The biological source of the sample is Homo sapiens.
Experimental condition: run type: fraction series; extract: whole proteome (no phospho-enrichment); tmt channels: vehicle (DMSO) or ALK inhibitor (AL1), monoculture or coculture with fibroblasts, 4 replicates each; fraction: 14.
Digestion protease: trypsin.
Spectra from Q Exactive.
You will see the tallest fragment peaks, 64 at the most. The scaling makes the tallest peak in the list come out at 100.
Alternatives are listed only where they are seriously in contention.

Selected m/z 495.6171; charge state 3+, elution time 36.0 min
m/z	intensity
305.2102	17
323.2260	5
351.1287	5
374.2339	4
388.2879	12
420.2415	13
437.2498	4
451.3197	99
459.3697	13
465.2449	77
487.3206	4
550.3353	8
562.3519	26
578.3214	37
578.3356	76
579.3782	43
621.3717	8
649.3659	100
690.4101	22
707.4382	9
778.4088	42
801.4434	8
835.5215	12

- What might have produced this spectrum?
  (tmtpro)-C(cam)LAEQQK(tmtpro), 99%

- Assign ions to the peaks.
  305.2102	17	n/a
323.2260	5	n/a
351.1287	5	n/a
374.2339	4	n/a
388.2879	12	n/a
420.2415	13	n/a
437.2498	4	a1
451.3197	99	y1
459.3697	13	n/a
465.2449	77	b1
487.3206	4	n/a
550.3353	8	a2
562.3519	26	y2-NH3
578.3214	37	n/a
578.3356	76	n/a
579.3782	43	y2
621.3717	8	a3
649.3659	100	b3
690.4101	22	y3-NH3
707.4382	9	y3
778.4088	42	b4
801.4434	8	n/a
835.5215	12	n/a

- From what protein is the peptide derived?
  Serine/threonine-protein kinase Nek9 (NEK9, Q8TD19), residues 909 to 915.

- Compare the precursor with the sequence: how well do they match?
  Calculation gives m/z 495.6177, hence an error of -1.3 ppm.